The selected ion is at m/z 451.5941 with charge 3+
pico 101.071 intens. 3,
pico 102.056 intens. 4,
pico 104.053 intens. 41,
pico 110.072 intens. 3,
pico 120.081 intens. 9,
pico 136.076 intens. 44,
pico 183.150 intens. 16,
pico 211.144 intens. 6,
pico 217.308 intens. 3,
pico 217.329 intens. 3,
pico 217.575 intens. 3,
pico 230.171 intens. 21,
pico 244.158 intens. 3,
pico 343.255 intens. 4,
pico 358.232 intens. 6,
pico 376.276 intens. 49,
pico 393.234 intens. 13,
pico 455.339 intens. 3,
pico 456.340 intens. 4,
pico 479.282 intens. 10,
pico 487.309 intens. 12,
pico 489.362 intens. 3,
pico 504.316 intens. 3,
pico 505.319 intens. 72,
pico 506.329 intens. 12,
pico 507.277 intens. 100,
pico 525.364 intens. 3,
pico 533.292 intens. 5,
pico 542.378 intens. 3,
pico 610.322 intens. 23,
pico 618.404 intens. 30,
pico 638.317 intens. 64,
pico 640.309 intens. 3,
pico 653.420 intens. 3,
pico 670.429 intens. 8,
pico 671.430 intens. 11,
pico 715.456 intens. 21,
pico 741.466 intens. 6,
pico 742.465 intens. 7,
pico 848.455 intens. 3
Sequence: (+229.16)-YNMPLEK(+229.16)
Reliability: 99%
Modifications: a TMT 6/10/11-plex tag on the N-terminus and a TMT 6/10/11-plex tag on K7; Theoretical neutral mass: 1351.7576 Da; Mass error: +2.2 ppm; Share of listed intensity explained: 84%; Backbone bonds with an ion: 6 of 6; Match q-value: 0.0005; From protein: Murinoglobulin-1 (Mug1, Q03626); Position in protein: 1343-1349; Organism: Rattus norvegicus; Precursor neutral mass: 1351.760 Da
Fragment annotation: imm E 102.06; imm M 104.05; imm Y 136.08; internal PL-28 183.15; internal PL 211.14; cleaved tag 230.17; y2-18(2+) 244.16; y4(2+) 358.23; y1 376.28; b1 393.23; a2 479.28; y2-18 487.31; y2 505.32; b2 507.28; a3 610.32; y3 618.40; b3 638.32; y4 715.46; b5 848.46

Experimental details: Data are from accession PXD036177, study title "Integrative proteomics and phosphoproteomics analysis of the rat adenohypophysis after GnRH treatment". The sample is from Rattus norvegicus. Recorded for this sample: material: adenohypophysis; multiplexed conditions: negative control and GnRH (gonadorelin) treated. Proteins were proteolysed with trypsin. Setup: Q Exactive HF, HCD.